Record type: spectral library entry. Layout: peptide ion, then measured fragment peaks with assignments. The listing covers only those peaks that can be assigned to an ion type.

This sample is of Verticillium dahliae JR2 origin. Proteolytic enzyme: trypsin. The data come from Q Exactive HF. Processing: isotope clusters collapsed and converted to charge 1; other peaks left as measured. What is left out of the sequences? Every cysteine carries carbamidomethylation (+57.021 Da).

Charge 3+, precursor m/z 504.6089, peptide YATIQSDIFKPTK
120.082  12 immonium F | 129.103  25 y1-H2O | 130.086  6 y1-NH3 | 136.076  100 immonium Y | 147.113  10 y1
171.113  2 int. PT-CO | 173.092  2 int. AT | 187.144  41 int. TI-CO | 197.128  5 int. TI-H2O | 199.107  2 int. PT
207.113  42 a2 | 215.139  8 int. TI | 216.098  2 int. QS | 235.108  13 b2 | 242.150  6 int. IQ
248.161  4 y2 | 276.169  12 int. FK | 316.150  7 int. SDI | 318.144  5 b3-H2O | 327.202  5 y3-H2O
331.123  5 int. QSD | 336.155  3 b3 | 343.199  2 int. TIQ | 345.213  34 y3 | 444.209  2 int. IQSD
473.311  9 y4 | 523.284  5 y9-H2O 2+ | 523.780  6 y9-NH3 2+ | 620.376  16 y5 | 733.456  5 y6
848.485  8 y7 | 935.519  19 y8 | 1046.559  7 y9-NH3 | 1063.581  10 y9 | 1348.664  2 b12-NH3
Estimated confidence: confident, 99%